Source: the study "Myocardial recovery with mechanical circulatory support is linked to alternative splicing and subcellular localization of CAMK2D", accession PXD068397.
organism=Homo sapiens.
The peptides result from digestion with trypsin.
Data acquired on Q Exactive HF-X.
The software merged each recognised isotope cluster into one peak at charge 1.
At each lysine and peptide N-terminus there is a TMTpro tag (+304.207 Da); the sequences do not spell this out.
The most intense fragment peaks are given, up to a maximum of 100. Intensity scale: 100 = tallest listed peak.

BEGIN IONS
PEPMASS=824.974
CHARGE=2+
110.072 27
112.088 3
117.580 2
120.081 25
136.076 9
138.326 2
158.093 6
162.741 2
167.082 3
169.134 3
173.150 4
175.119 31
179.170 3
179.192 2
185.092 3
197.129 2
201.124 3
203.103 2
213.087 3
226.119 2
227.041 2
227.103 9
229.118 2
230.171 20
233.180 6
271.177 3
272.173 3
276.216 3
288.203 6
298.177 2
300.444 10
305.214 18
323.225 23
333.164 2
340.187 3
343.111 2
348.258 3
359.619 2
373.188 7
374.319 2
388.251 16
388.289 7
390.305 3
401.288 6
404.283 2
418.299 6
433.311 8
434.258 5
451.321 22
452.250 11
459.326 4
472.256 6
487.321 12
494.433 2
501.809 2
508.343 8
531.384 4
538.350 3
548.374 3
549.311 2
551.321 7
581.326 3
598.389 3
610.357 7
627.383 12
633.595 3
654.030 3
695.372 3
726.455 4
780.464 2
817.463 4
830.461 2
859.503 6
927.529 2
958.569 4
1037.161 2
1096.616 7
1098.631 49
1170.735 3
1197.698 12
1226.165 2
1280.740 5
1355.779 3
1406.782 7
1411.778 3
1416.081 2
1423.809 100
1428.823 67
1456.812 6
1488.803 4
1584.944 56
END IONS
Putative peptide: M[+15.9949]VPFQVPEILR
Estimated probability: 0.99
PTMs: oxidation on M1
Molecular formula: C70[13C]7H126N16[15N]2O19S
Intensity explained: 31%
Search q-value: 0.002
From protein: ATP-dependent RNA helicase DHX30 (DHX30, Q7L2E3)
Location: 803-813
Measured neutral mass: 1647.933 Da
Identified fragments:
  112.088 immonium R-17
  120.081 immonium F
  158.093 y1-17
  175.119 y1
  271.177 y2-17
  288.203 y2
  305.214 whole tag
  340.187 int PEI
  373.188 int PFQ
  401.288 y3
  452.250 b1
  472.256 int VPFQ
  487.321 b2-64
  551.321 b2
  610.357 y5-17
  627.383 y5
  726.455 y6
  859.503 b5-64
  958.569 b6-64
  1098.631 y9
  1197.698 y10
  1456.812 b10-18